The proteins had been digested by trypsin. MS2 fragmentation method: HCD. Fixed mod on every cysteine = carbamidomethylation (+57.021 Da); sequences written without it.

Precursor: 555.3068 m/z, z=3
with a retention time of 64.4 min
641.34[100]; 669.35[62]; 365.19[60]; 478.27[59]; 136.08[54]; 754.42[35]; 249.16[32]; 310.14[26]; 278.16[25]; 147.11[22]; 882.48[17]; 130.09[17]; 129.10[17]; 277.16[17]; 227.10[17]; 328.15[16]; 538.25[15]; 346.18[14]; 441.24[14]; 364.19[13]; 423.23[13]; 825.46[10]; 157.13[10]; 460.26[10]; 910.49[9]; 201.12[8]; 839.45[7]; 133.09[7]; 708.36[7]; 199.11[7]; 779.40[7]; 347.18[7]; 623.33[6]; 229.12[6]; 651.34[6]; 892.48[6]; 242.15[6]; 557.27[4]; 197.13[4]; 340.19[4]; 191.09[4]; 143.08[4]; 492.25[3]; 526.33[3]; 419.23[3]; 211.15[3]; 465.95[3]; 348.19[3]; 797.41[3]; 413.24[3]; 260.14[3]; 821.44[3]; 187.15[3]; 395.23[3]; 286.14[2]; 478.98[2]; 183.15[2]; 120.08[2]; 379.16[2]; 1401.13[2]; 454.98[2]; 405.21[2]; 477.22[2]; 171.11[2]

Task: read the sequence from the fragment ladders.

For precursor m/z 555.3068 and charge 3+: neutral mass 1662.899 Da.

Series: y; read from: C-terminus; start: water plus a proton (19.018):
y1 147.11: +128.09 = K
y2 278.16: +131.05 = M
y3 365.19: +87.03 = S
y4 478.27: +113.08 = L/I
y5 641.34: +163.07 = Y
y6 754.42: +113.08 = L/I
y7 825.46: +71.04 = A
y8 882.48: +57.02 = G
What is left from the last y ion to MH+: 781.43 = a gap of unknown composition

b series (read from the N-terminus; start 1.007, a proton):
b2 211.15: +210.14 = a gap that could be L/I + P
b3 340.19: +129.04 = E
b ion 669.35: +329.16 = a gap of unknown composition
b ion 839.45: +170.10 = a gap that could be A + V, or G + L/I
b ion 910.49: +71.04 = A

The complement of y 882.48 lies 113.08 from b 669.35: L/I

These steps get as far as [210.14 Da]E[329.16 Da]LGALYLSMK, leaving the gaps open. Mass does not tell L from I, so L stands for either.

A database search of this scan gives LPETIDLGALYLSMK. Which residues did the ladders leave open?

210.14: LP, 210.137 by calculation
329.16: TID, 329.159 by calculation
Total: 1662.890 Da calculated, 1662.899 Da from the precursor.

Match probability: 99%
Fragment annotation:
147.11: y1 +K
278.16: y2 +M
365.19: y3 +S
478.27: y4 +L
641.34: y5 +Y
754.42: y6 +L
825.46: y7 +A
882.48: y8 +G
211.15: b2 +LP
340.19: b3 +E
669.35: b6 +TID
839.45: b8 +LG
910.49: b9 +A
129.10: y1-H2O
130.09: y1-NH3
260.14: y2-H2O
347.18: y3-H2O
460.26: y4-H2O
623.33: y5-H2O
423.23: b4-H2O
651.34: b6-H2O
821.44: b8-H2O
892.48: b9-H2O
183.15: a2
171.11: internal LG
199.11: internal PE-CO
201.12: internal LS
227.10: internal PE
229.12: internal ID
242.15: internal LGA
249.16: internal LY-CO
277.16: internal LY
286.14: internal DLG
310.14: internal PET-H2O
328.15: internal PET
346.18: internal YLS-H2O
348.19: internal ALY
364.19: internal YLS
405.21: internal GALY
136.08: immonium Y